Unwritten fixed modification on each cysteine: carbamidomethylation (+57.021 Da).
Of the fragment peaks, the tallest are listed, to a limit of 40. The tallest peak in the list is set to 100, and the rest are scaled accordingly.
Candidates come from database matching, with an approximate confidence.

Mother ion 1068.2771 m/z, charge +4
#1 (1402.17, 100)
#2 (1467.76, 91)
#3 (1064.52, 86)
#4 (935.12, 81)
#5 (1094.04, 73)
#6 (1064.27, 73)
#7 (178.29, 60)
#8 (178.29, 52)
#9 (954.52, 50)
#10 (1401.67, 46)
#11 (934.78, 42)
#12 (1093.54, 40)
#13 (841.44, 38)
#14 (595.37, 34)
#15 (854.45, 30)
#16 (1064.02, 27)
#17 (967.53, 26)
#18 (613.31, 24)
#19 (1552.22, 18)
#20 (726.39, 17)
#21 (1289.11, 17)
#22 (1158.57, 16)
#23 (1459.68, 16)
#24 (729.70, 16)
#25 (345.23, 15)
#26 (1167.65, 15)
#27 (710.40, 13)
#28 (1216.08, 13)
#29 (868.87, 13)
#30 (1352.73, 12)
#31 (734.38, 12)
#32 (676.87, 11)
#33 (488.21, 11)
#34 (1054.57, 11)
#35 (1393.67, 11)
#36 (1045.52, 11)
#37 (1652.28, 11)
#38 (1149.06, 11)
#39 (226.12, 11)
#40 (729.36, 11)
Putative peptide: GRNEGVLQLSLNADPQFDEPPKESYCEQIIMDHLGLR isolated at M+1 [75%]; GRNEGVLQLSLNADPQ[Deamidated]FDEPPKESYCEQIIMDHLGLR [10%]; other [15%]
A deamidated peptide is hard to tell from a heavier isotope of the unmodified one.
Measured neutral mass: 4269.079 Da (M+1 peak)
Ion assignments, assuming the first:
#1 (1402.17, 100) y23^2+ isotope
#2 (1467.76, 91) b14
#3 (1064.52, 86) ?
#4 (935.12, 81) y23^3+ isotope
#5 (1094.04, 73) y18^2+ isotope
#6 (1064.27, 73) ?
#7 (178.29, 60) ?
#8 (178.29, 52) ?
#9 (954.52, 50) y8
#10 (1401.67, 46) y23^2+
#11 (934.78, 42) y23^3+
#12 (1093.54, 40) y18^2+
#13 (841.44, 38) y7
#14 (595.37, 34) y5
#15 (854.45, 30) b8
#16 (1064.02, 27) ?
#17 (967.53, 26) b9
#18 (613.31, 24) b6
#19 (1552.22, 18) ?
#20 (726.39, 17) b7
#21 (1289.11, 17) y21^2+
#22 (1158.57, 16) ?
#23 (1459.68, 16) ?
#24 (729.70, 16) y18^3+ isotope
#25 (345.23, 15) y3
#26 (1167.65, 15) b11
#27 (710.40, 13) y6
#28 (1216.08, 13) ?
#29 (868.87, 13) ?
#30 (1352.73, 12) b13
#31 (734.38, 12) b14^2+
#32 (676.87, 11) b13^2+
#33 (488.21, 11) int. DPQF
#34 (1054.57, 11) b10
#35 (1393.67, 11) ?
#36 (1045.52, 11) ?
#37 (1652.28, 11) ?
#38 (1149.06, 11) y19-H2O^2+
#39 (226.12, 11) int. PQ
#40 (729.36, 11) y18^3+

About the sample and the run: This sample is of Escherichia coli origin. Conditions of this sample: fraction: peptide SEC fraction 5. Proteins were subjected to digestion with trypsin. Fragmentation was carried out by HCD, with Orbitrap Fusion Lumos as the instrument.